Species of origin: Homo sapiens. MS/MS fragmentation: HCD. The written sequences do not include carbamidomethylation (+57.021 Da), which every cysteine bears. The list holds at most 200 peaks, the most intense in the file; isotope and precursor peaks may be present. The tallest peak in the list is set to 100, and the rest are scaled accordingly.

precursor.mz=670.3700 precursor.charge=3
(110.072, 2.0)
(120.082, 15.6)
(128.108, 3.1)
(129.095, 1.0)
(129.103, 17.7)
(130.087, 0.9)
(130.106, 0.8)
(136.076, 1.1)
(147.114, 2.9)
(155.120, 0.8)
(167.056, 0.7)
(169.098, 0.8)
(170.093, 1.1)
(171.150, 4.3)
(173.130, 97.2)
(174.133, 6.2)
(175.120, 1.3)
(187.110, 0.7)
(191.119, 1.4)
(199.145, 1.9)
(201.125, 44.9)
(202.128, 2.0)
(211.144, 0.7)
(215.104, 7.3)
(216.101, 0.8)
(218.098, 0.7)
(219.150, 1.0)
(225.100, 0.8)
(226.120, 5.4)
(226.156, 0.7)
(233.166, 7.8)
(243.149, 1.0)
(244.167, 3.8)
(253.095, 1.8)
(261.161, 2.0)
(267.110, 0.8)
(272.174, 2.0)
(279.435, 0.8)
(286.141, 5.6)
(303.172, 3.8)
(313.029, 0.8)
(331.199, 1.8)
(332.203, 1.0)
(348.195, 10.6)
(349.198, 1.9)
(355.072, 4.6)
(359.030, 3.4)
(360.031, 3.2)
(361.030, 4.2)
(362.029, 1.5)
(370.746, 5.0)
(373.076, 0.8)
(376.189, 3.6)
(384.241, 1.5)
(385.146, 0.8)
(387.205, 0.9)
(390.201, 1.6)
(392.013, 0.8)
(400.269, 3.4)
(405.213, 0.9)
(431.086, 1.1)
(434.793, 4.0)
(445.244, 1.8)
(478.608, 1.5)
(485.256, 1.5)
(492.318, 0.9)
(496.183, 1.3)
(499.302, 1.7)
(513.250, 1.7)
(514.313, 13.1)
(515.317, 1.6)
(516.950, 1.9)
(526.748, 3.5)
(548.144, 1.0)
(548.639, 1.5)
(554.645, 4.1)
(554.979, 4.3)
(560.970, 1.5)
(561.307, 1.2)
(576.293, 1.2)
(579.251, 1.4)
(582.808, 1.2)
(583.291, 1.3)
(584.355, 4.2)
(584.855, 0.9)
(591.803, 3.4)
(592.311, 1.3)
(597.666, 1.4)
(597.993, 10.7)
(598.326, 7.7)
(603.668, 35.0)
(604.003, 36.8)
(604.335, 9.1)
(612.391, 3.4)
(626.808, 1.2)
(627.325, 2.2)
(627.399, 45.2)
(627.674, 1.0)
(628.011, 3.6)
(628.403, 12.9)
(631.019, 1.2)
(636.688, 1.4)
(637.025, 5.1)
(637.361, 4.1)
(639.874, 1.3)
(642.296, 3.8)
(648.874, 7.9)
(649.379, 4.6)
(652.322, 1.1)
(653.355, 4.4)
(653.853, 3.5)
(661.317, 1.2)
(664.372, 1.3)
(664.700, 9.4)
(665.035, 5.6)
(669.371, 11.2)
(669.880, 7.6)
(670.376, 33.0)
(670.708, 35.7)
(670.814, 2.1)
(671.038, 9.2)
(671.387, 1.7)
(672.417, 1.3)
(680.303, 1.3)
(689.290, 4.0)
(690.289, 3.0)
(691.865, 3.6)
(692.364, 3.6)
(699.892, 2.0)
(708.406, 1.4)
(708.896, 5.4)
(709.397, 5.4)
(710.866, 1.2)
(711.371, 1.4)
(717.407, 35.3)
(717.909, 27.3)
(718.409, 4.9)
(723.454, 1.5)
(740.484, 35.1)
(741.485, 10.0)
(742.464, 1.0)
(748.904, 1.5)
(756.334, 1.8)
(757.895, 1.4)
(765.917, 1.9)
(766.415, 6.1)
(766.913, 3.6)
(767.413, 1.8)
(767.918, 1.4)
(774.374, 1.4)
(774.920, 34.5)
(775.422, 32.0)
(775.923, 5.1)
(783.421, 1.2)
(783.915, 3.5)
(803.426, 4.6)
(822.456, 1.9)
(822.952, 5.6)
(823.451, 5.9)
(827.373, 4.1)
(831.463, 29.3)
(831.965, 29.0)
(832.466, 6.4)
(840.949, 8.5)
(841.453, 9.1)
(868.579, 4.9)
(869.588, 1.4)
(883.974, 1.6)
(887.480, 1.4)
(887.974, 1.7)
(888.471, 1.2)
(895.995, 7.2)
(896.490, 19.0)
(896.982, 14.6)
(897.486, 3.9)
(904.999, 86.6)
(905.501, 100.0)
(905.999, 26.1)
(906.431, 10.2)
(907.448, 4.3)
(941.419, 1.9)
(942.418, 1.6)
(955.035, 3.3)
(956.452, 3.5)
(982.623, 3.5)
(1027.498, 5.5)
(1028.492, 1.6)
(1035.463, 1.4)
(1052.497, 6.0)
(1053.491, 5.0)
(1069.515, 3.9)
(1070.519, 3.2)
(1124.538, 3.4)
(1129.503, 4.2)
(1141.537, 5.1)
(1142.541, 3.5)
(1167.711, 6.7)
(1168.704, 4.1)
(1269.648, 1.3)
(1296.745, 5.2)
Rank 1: TVFLDHENANKILNRPK
Certainty: 90%
Next best: none
Calculated mass: 2008.0854 Da
Mass error: +1.4 ppm
Share of listed intensity explained: 78%
Protein: Coagulation factor IX (F9, P00740)
Residues: 29-45
Taxon: Homo sapiens
Neutral mass: 2008.088 Da
Order not fixed by the main ion series: none
Ions assigned:
immonium H	110.072
immonium F	120.082
y1-H2O	129.103
y1-NH3	130.087
y1-H2O+i	130.106
y1	147.114
a2	173.130
a2+i	174.133
b2	201.125
b2+i	202.128
int(DH-CO)	225.100
y2-H2O	226.156
int(FL-CO)	233.166
int(NK)	243.149
y2	244.167
int(DH)	253.095
int(FL)	261.161
int(HE)	267.110
b3	348.195
b3+i	349.198
y6(2+)	370.746
int(FLD)	376.189
int(LNR)	384.241
y3	400.269
y7(2+)	434.793
int(DHEN)	496.183
int(FLDH)	513.250
y4	514.313
y4+i	515.317
y14(3+)	554.645
y14(3+)+i	554.979
y10(2+)	584.355
y10(2+)+i	584.855
y15(3+)	603.668
y15(3+)+i	604.003
y15(3+)+2i	604.335
b11-NH3(2+)	626.808
y5	627.399
y5+i	628.403
y16(3+)	636.688
y11-H2O(2+)	639.874
y11(2+)	648.874
y11(2+)+i	649.379
parent-H2O(3+)	664.372
parent-NH3(3+)	664.700
parent-NH3(3+)+i	665.035
parent(3+)	670.376
parent(3+)+i	670.708
parent(3+)+2i	671.038
b12(2+)	691.865
b12(2+)+i	692.364
y12-H2O(2+)	708.406
y12-NH3(2+)	708.896
y12-NH3(2+)+i	709.397
y12(2+)	717.407
y12(2+)+i	717.909
y12(2+)+2i	718.409
y6-NH3	723.454
y6	740.484
y6+i	741.485
y13-H2O(2+)	765.917
y13-NH3(2+)	766.415
y13-NH3(2+)+i	766.913
y13-NH3(2+)+2i	767.413
y13-NH3(2+)+3i	767.918
y13(2+)	774.920
y13(2+)+i	775.422
y13(2+)+2i	775.923
y14-H2O(2+)	822.456
y14-NH3(2+)	822.952
y14-NH3(2+)+i	823.451
y14(2+)	831.463
y14(2+)+i	831.965
y14(2+)+2i	832.466
y7	868.579
y7+i	869.588
y15-H2O(2+)	895.995
y15-NH3(2+)	896.490
y15(2+)	904.999
y15(2+)+i	905.501
y15(2+)+2i	905.999
b8	956.452
y8	982.623
b9	1027.498
b9+i	1028.492
b10	1141.537
b10+i	1142.541
y10	1167.711
y11	1296.745